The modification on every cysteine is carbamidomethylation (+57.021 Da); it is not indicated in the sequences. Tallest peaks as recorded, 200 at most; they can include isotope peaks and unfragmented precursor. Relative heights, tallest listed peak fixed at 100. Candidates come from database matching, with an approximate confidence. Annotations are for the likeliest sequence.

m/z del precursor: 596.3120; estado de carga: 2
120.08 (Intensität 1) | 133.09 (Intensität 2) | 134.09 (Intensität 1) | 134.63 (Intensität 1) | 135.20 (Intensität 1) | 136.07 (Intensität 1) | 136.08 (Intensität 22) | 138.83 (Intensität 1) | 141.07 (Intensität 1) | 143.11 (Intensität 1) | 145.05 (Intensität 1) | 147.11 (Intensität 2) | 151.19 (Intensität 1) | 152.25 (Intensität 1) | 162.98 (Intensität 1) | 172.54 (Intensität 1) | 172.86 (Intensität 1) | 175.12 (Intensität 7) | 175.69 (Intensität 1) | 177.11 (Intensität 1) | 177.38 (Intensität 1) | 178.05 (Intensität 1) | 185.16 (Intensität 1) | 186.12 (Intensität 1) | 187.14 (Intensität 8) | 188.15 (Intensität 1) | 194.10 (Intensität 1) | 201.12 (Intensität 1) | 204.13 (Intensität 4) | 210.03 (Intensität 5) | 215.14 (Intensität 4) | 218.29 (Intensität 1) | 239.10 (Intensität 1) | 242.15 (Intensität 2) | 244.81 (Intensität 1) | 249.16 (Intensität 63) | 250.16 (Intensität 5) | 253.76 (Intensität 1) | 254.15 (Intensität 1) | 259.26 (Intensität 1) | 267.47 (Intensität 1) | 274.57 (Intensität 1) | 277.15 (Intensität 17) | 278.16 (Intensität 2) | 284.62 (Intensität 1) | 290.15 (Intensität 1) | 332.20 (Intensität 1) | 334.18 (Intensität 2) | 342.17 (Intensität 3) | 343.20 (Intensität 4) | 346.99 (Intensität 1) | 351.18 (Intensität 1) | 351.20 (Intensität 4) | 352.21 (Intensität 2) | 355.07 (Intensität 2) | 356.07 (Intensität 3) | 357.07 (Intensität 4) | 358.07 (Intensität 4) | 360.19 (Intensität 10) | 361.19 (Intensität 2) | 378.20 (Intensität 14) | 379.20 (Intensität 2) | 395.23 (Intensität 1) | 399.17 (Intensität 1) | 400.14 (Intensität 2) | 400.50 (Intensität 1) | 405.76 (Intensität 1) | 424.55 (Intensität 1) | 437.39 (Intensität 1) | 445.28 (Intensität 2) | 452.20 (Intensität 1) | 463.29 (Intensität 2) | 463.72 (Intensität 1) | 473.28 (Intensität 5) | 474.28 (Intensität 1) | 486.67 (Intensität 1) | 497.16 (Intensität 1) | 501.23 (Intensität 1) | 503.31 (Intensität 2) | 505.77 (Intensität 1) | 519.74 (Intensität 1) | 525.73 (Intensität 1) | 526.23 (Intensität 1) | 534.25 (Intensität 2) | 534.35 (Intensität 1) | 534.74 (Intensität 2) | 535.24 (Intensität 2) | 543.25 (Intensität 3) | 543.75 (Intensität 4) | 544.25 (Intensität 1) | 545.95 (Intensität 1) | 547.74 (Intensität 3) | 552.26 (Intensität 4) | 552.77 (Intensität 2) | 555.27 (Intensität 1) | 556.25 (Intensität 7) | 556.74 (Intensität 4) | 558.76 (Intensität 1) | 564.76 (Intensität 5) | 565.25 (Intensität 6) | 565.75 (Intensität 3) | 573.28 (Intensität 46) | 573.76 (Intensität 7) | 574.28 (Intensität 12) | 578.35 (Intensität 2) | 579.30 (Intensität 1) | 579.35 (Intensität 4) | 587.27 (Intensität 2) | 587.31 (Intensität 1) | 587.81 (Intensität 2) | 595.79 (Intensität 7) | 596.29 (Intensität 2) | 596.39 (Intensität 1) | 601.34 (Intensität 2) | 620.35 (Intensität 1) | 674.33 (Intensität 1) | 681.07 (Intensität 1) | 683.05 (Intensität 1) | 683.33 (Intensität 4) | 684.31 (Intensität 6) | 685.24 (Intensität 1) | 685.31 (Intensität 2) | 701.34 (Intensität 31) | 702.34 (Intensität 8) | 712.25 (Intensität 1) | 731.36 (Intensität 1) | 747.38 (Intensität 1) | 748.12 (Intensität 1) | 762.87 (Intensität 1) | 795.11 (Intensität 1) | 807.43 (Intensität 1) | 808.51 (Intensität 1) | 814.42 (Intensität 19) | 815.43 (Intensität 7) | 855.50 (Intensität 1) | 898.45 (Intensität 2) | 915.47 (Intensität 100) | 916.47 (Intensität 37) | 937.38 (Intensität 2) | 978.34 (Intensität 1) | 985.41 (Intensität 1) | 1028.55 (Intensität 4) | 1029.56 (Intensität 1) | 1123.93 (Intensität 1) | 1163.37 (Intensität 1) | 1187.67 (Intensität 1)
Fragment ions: y1 175.12, y2 290.15, y4 573.28, y5 701.34, y6 814.42, y7 915.47, y8 1028.55, b2 277.15, b3 378.20, y4-H2O 555.27, y4-NH3 556.25, y5-H2O 683.33, y5-NH3 684.31, y5-H2O++ 342.17, y7-NH3 898.45, y8-H2O++ 505.77, b3-H2O 360.19, b4-H2O 473.28, b5-H2O 601.34, a2 249.16, p-H2O++ 587.31, internal IT-CO 187.14, internal IT 215.14, internal IQ 242.15, internal TIQ 343.20, imm(Y) 136.08, internal IT-CO iso1 188.15, a2 iso1 250.16, b2 iso1 278.16, b3-H2O iso1 361.19, b3 iso1 379.20, b4-H2O iso1 474.28, y4 iso1 574.28, y5-NH3 iso1 685.31, y5 iso1 702.34, y6 iso1 815.43, y7 iso1 916.47, y8 iso1 1029.56
Top candidate: YITIQPWDR
Assignment confidence: 0.99
Mods: none | Calculated monoisotopic mass: 1190.6084 Da | Error: +0.9 ppm | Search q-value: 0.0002 | Protein match: Ribosome-recycling factor (frr, Q3ZZC4) | Protein positions: 64-72 | Neutral mass: 1190.609 Da

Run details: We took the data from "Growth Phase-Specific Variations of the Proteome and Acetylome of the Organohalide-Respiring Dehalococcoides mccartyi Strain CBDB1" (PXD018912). The sample originates from Dehalococcoides mccartyi CBDB1. The study examines how the proteome and the lysine acetylome of the organohalide-respiring bacterium Dehalococcoides mccartyi strain CBDB1 change across growth phases when it grows on 1,2,3-trichlorobenzene. Triplicate cultures were harvested in exponential and stationary phase. A second experiment also covered the inoculum and a control culture without electron acceptor, alongside transcript quantification of reductive dehalogenase genes. Sample conditions: strain: CBDB1; material: cells; medium: carbonate-buffered synthetic medium with acetate, hydrogen and 1,2,3-trichlorobenzene. The peptides come from proteins digested with trypsin.